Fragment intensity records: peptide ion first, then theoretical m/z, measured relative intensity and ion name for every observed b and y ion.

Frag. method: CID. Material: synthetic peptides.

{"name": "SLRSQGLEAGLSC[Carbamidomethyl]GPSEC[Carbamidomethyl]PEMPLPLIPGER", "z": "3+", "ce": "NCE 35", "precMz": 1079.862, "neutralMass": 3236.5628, "ms2": {"1390.674": [1000, "b26++"],"991.594": [640, "y9"],"458.236": [520, "y4"],"781.457": [440, "y7"],"1229.064": [350, "b23++"],"1348.729": [270, "y12"],"945.428": [180, "b18++"],"1112.606": [180, "b11"],"1123.996": [170, "b21++"],"871.463": [130, "b8"],"942.500": [120, "b9"],"1058.475": [110, "b20++"],"1063.489": [90, "y19++"],"1199.638": [90, "b12"],"1334.132": [90, "b25++"],"571.320": [80, "y5"],"993.954": [80, "b19++"],"1122.634": [80, "y10"],"1359.669": [80, "b13"],"742.421": [70, "b7"],"911.447": [70, "y16++"],"1148.542": [70, "y21++"],"1508.760": [70, "y13"],"754.884": [60, "y13++"],"1019.973": [60, "y18++"],"1416.690": [60, "b14"],"572.315": [50, "b5"],"865.412": [50, "b17++"],"1729.817": [50, "b17"],"1889.848": [50, "b18"],"674.868": [40, "y12++"],"939.958": [40, "y17++"],"999.522": [40, "b10"],"1172.522": [40, "b22++"],"1184.061": [40, "y22++"],"894.541": [30, "y8"],"1248.582": [30, "y23++"],"391.232": [20, "y7++"],"600.323": [20, "b12++"],"757.375": [20, "b15++"],"800.891": [20, "b16++"],"1120.031": [20, "y20++"],"1251.677": [20, "y11"],"1277.590": [20, "b24++"],"1397.664": [20, "y26++"],"1532.233": [20, "b29++"],"1600.775": [20, "b16"],"561.821": [10, "y10++"],"1439.201": [10, "b27++"],"1441.180": [10, "y27++"],"1519.231": [10, "y28++"]}}

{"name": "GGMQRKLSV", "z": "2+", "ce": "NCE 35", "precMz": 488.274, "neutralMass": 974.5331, "ms2": {"386.218": [1000, "b7++"],"429.734": [756, "b8++"],"658.345": [291, "b6"],"771.429": [279, "b7"],"459.763": [174, "y8++"],"205.118": [163, "y2"],"431.252": [151, "y7++"],"730.457": [105, "y6"],"365.732": [81, "y6++"],"530.250": [70, "b5"],"602.398": [70, "y5"],"329.676": [58, "b6++"],"446.297": [58, "y4"],"246.091": [35, "b3"],"318.202": [35, "y3"],"374.149": [35, "b4"],"858.461": [23, "b8"]}}

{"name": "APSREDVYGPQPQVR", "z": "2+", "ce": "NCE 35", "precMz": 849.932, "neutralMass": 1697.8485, "ms2": {"781.432": [1000, "y7"],"944.495": [740, "y8"],"499.299": [560, "y4"],"724.410": [340, "y6"],"1158.590": [270, "y10"],"1043.563": [210, "y9"],"1200.564": [210, "b11"],"1287.633": [170, "y11"],"814.413": [130, "y14++"],"918.432": [130, "b8"],"656.300": [110, "b6"],"755.368": [90, "b7"],"1524.744": [90, "b14"],"765.887": [60, "y13++"],"975.453": [50, "b9"],"713.341": [40, "b13++"],"722.371": [40, "y12++"],"541.273": [30, "b5"],"627.357": [30, "y5"],"1530.766": [30, "y13"],"274.187": [20, "y2"],"378.188": [20, "b7++"],"402.246": [20, "y3"],"644.320": [20, "y11++"],"649.312": [20, "b12++"],"1425.676": [20, "b13"],"472.751": [10, "y8++"],"522.285": [10, "y9++"]}}

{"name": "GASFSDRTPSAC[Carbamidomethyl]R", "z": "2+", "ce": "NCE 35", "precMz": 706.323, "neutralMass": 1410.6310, "ms2": {"424.214": [1000, "y7++"],"590.271": [600, "y5"],"691.319": [370, "y6"],"1237.527": [120, "b12"],"721.326": [110, "b7"],"822.374": [110, "b8"],"642.294": [100, "y11++"],"1077.496": [100, "b11"],"598.777": [70, "y10++"],"565.225": [60, "b6"],"1006.459": [50, "b10"],"460.217": [40, "b9++"],"525.243": [40, "y9++"],"847.420": [40, "y7"],"919.427": [40, "b9"],"335.150": [30, "y2"],"406.187": [30, "y3"],"493.219": [30, "y4"],"677.812": [30, "y12++"],"1049.479": [30, "y9"],"481.727": [20, "y8++"],"539.252": [20, "b11++"],"216.098": [10, "b3"]}}